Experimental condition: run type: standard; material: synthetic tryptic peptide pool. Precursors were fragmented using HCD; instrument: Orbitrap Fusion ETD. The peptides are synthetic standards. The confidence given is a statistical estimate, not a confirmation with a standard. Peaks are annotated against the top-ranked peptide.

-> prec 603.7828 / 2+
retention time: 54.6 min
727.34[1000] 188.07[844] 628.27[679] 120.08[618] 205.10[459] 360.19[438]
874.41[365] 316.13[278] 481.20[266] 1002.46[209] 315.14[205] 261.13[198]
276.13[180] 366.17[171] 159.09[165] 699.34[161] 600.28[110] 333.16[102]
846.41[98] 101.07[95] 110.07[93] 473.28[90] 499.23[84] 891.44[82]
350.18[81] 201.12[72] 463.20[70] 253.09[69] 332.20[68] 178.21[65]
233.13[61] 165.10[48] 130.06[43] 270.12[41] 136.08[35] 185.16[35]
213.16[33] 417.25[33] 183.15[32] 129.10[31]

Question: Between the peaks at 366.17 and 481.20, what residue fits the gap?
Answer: The distance between the peaks is 115.03, which fits the residue mass of aspartate (D), 115.03.

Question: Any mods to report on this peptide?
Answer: Negative.

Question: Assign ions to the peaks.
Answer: 101.07 [imm(Q)] | 110.07 [imm(H)] | 120.08 [imm(F)] | 159.09 [imm(W)] | 201.12 [a2] | 205.10 [y1] | 253.09 [int HD] | 276.13 [int FQ] | 315.14 [y2-H2O] | 316.13 [y2-NH3] | 333.16 [y2] | 366.17 [b3] | 463.20 [b4-H2O] | 481.20 [b4] | 499.23 [int HDFV] | 600.28 [a5] | 628.27 [b5] | 699.34 [a6] | 727.34 [b6] | 846.41 [a7] | 874.41 [b7] | 1002.46 [b8]

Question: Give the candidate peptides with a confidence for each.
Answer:
1. DIHDFVFQW (99%)

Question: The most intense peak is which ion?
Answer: m/z 727.34 is b6: the first 6 residues (DIHDFV), charge 1+.

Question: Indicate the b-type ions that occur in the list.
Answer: b3, b4, b5, b6, b7 and b8.

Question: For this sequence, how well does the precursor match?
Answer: With a calculated m/z of 603.7826, the error comes to +0.4 ppm.

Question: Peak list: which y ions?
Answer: y1 and y2.